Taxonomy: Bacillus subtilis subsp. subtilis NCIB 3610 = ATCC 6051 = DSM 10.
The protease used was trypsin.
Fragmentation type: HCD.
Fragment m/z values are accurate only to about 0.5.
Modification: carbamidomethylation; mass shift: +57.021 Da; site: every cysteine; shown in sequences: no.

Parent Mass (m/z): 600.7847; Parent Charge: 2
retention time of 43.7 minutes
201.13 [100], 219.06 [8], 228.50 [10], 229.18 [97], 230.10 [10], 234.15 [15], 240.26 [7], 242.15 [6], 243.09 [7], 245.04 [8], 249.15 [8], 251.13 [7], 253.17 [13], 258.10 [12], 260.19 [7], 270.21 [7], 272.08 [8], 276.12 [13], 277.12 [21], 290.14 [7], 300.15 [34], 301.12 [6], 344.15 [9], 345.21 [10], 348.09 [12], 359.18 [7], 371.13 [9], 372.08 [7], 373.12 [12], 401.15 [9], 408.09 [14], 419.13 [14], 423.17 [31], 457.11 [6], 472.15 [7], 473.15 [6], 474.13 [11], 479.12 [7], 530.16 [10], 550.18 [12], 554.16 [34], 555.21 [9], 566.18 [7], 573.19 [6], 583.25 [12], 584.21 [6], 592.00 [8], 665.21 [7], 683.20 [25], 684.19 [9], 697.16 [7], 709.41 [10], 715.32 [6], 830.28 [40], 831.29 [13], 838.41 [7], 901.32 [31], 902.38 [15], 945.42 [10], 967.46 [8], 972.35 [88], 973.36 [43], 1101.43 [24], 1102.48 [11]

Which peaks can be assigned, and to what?
y(2) +EK at 276.12, y(3) +F at 423.17, y(4) +M at 554.16, y(5) +E at 683.20, y(6) +F at 830.28, y(7) +A at 901.32, y(8) +A at 972.35, y(9) +E at 1101.43, b(2) +VE at 229.18, b(3) +A at 300.15, b(4) +A at 371.13, y(2)-H2O at 258.10, y(5)-H2O at 665.21, a(2) at 201.13, a(3) at 272.08, y(4) isotope at 555.21, y(5) isotope at 684.19, y(6) isotope at 831.29, y(7) isotope at 902.38, y(8) isotope at 973.36, y(9) isotope at 1102.48

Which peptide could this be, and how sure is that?
VEAAFEMFEK
P(correct): 99%

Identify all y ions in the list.
y2, y3, y4, y5, y6, y7, y8 and y9.

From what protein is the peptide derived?
Xylose isomerase (xylA, P0CI80), residues 89 to 98.

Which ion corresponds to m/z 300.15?
The peak at m/z 300.15 comes from b(3), that is, the first 3 residues (VEA), charge 1+.

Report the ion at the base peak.
m/z 201.13 is a(2): the first 2 residues (VE), charge 1+, minus CO.